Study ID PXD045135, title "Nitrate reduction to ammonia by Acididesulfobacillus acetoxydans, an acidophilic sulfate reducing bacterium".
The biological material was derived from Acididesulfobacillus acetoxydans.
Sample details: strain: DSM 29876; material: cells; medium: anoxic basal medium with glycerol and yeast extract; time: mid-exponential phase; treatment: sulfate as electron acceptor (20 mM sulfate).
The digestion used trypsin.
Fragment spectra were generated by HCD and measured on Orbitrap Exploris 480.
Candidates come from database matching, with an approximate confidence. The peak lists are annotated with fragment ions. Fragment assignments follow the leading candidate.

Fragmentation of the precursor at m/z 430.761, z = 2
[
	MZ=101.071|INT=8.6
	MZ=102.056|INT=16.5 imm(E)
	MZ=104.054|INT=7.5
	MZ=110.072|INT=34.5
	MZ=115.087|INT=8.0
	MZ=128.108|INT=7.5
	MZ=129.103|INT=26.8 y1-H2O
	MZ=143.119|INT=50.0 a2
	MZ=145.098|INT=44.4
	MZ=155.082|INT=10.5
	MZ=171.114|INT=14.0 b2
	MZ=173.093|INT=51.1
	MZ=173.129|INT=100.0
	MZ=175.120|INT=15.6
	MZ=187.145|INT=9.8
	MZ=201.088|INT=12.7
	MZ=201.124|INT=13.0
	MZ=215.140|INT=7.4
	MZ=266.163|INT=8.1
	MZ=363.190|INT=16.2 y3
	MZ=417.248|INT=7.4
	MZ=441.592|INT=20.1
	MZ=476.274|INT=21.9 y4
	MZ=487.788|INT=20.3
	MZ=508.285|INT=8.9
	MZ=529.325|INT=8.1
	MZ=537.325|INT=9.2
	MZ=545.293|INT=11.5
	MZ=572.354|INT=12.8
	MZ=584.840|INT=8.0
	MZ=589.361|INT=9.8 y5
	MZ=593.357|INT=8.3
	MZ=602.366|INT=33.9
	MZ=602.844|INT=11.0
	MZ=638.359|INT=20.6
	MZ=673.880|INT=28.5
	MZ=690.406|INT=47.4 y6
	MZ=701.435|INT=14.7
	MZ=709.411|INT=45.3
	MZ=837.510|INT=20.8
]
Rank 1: AVTIISEK
Certainty: 99%
Lower-ranked matches: none in contention
Modifications: none
Formula: C38H69N9O13
Monoisotopic mass: 859.5015 Da
Explained intensity: 24%
Bonds covered: 4 of 7
Organism: Acididesulfobacillus acetoxydans
Observed mass: 859.507 Da
Residues the ladder does not order: A1-V2, S6-K8